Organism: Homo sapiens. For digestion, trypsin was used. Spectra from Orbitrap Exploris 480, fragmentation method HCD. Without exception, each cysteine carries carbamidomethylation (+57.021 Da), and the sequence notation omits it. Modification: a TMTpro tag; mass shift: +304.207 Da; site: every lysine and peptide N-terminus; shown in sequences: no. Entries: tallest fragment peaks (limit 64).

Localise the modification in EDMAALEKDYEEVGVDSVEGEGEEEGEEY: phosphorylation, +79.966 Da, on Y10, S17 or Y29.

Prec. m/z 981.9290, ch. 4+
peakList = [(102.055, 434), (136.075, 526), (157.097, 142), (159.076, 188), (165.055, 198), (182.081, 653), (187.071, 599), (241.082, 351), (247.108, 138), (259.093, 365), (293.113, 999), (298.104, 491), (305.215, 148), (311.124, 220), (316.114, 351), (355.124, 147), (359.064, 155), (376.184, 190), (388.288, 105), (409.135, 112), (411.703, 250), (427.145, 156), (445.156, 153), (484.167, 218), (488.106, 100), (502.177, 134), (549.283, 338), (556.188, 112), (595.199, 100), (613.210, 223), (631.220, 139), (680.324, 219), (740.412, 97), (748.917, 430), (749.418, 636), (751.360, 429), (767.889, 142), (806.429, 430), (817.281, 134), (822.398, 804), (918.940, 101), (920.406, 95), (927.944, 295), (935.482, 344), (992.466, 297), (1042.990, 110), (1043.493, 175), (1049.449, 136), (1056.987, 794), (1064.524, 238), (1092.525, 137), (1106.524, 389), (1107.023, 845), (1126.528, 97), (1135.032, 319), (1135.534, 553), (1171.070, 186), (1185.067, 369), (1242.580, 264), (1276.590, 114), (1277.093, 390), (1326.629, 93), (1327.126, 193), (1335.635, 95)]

The modification sits at Y10, so the peptide is EDMAALEKDY(ph)EEVGVDSVEGEGEEEGEEY. With the modification on Y10 there is a fit to b12++ at 1056.987, b13++ at 1106.524 and b14++ at 1135.032; with it on S17 there is not. Looking at y1 at 182.081, b12++ at 1056.987 and b13++ at 1106.524, the match is with Y10, not with Y29.

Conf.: 0.99
Identified fragments:
  102.055 imm E
  136.075 imm Y
  157.097 int(VG)
  159.076 int(EG-CO)
  182.081 y1
  187.071 int(EG)
  241.082 int(EE-H2O)
  259.093 int(EE)
  293.113 y2-H2O
  298.104 int(EGE-H2O)
  305.215 intact tag
  311.124 y2
  316.114 int(EGE)
  359.064 int(DY(ph))
  445.156 int(EGEE)
  488.106 int(DY(ph)E)
  549.283 b2
  680.324 b3
  748.917 b8++
  749.418 b8++ isotope
  751.360 b4
  806.429 b9++
  822.398 b5
  918.940 b10-H2O++
  920.406 int(EKDY(ph))
  927.944 b10++
  935.482 b6
  992.466 b11++
  1056.987 b12++
  1064.524 b7
  1106.524 b13++
  1107.023 b13++ isotope
  1126.528 b14-NH3++
  1135.032 b14++
  1135.534 b14++ isotope
  1276.590 b17-H2O++
  1277.093 b17-NH3++